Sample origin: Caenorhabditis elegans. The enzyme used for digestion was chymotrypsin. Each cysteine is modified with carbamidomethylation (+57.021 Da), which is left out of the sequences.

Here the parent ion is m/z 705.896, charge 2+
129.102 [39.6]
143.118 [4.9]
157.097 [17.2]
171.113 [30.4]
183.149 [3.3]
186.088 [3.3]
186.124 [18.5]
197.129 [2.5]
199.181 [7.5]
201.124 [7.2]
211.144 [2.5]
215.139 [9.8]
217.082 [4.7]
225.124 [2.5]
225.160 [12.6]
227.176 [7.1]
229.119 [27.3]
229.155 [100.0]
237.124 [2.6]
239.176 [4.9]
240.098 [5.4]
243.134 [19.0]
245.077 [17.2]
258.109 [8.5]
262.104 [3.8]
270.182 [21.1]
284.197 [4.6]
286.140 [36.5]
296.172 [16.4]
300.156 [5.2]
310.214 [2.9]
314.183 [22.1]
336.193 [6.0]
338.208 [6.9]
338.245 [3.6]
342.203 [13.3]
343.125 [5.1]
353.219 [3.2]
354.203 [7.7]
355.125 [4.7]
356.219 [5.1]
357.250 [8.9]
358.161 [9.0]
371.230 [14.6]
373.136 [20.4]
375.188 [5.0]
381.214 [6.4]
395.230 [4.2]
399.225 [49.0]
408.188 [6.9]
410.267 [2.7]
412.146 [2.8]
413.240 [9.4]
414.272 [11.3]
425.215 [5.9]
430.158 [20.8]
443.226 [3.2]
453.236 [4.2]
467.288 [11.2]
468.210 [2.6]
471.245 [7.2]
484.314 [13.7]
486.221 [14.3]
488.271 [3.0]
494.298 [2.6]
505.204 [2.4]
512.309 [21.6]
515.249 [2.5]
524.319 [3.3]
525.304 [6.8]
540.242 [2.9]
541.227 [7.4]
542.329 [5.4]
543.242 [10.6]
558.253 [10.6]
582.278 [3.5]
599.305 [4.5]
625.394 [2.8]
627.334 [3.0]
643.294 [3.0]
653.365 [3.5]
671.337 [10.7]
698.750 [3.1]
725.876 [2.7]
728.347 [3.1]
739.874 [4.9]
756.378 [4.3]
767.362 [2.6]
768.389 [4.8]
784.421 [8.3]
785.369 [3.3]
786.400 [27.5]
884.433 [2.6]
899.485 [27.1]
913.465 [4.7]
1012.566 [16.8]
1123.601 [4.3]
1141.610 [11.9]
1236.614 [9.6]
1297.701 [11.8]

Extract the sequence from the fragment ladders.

Since the precursor at m/z 705.896 has charge 2+, its neutral mass is 1409.777 Da.

y ladder, read from the C-terminal end, beginning with water plus a proton (19.018):
y2 229.155: +210.137 = maybe L/I + P; order not shown
y3 357.250: +128.095 = K
y4 414.272: +57.022 = G
y5 542.329: +128.057 = Q
y7 786.400: +244.071 = maybe D + E, or M(+15.99) + P; order not shown
y8 899.485: +113.085 = L/I
y9 1012.566: +113.081 = L/I
y10 1141.610: +129.044 = E
y ion 1297.701: +156.091 = maybe R, or G + V; order not shown
Going from the last y ion to the whole peptide (MH+): 113.08 = L/I

Reading from the N-terminal end, the b series starts at a proton (1.007):
b2 171.113: +170.106 = maybe A + V, or G + L/I; order not shown
b3 270.182: +99.069 = V
b4 399.225: +129.043 = E
b5 512.309: +113.084 = L/I
b6 625.394: +113.085 = L/I

The complement of y 1297.701 lies 57.02 from b 171.113: G

From these steps alone: LGVELL[244.071 Da]QGK[210.137 Da]. Each L may be isoleucine.

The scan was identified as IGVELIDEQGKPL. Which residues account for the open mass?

DE accounts for the 244.071 gap (calc. 244.070).
PL accounts for the 210.137 gap (calc. 210.137).
Total: 1409.777 Da calculated, 1409.777 Da from the precursor.

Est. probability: 0.99
Marked peaks:
143.118	a(2)
171.113	b(2)
211.144	y(2)-H2O
229.155	y(2)
270.182	b(3)
286.140	internal-GVE
314.183	internal-QGK
336.193	y(6)^2
338.208	internal-ELI-H2O
342.203	internal-VEL
355.125	internal-DEQ-H2O
356.219	internal-ELI
357.250	y(3)
358.161	internal-IDE
371.230	a(4)
373.136	internal-DEQ
381.214	b(4)-H2O
399.225	b(4)
414.272	y(4)
430.158	internal-DEQG
443.226	internal-EQGK
471.245	internal-ELID
484.314	a(5)
486.221	internal-IDEQ
494.298	b(5)-H2O
512.309	b(5)
525.304	y(5)-NH3
542.329	y(5)
625.394	b(6)
653.365	y(6)-H2O
768.389	y(7)-H2O
786.400	y(7)
899.485	y(8)
1012.566	y(9)
1123.601	y(10)-H2O
1141.610	y(10)
1297.701	y(12)